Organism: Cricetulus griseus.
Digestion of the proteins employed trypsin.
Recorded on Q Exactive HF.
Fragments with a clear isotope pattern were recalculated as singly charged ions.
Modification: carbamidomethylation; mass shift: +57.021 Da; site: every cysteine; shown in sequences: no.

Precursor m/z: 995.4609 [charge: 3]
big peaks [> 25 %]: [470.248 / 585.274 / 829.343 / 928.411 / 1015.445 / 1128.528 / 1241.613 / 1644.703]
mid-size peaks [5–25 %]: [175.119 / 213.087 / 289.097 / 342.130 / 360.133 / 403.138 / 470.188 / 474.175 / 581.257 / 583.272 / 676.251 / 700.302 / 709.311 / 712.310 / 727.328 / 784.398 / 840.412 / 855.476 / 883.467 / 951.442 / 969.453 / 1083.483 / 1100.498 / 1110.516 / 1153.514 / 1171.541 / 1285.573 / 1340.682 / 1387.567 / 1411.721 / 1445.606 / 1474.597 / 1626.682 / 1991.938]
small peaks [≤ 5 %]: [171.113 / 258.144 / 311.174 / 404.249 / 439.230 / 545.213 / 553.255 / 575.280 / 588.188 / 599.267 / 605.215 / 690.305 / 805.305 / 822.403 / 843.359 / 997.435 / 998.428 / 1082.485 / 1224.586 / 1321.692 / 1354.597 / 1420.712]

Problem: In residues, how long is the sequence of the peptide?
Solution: The peptide has 27 residues.

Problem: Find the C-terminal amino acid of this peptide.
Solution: R, arginine.

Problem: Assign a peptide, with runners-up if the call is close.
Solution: LGSPDEQLEMANCQAVILSVEDDTGHR
Estimated confidence: 0.99
Other possibilities: -

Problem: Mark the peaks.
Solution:
171.113,b2
175.119,y1
213.087,int PD
258.144,b3
289.097,int CQ
342.130,int PDE
360.133,int CQA
403.138,int NCQ
470.188,int PDEQ
470.248,y4
474.175,int ANCQ
581.257,b6-H2O
583.272,int PDEQL
585.274,y5
599.267,b6
700.302,y6
709.311,b7-H2O
727.328,b7
822.403,b8-H2O
829.343,y7
840.412,b8
928.411,y8
951.442,b9-H2O
969.453,b9
997.435,y9-H2O
998.428,y9-NH3
1015.445,y9
1082.485,b10-H2O
1100.498,b10
1110.516,y10-H2O
1128.528,y10
1153.514,b11-H2O
1171.541,b11
1224.586,y11-NH3
1241.613,y11
1285.573,b12
1340.682,y12
1411.721,y13
1445.606,b13
1626.682,b15-H2O
1644.703,b15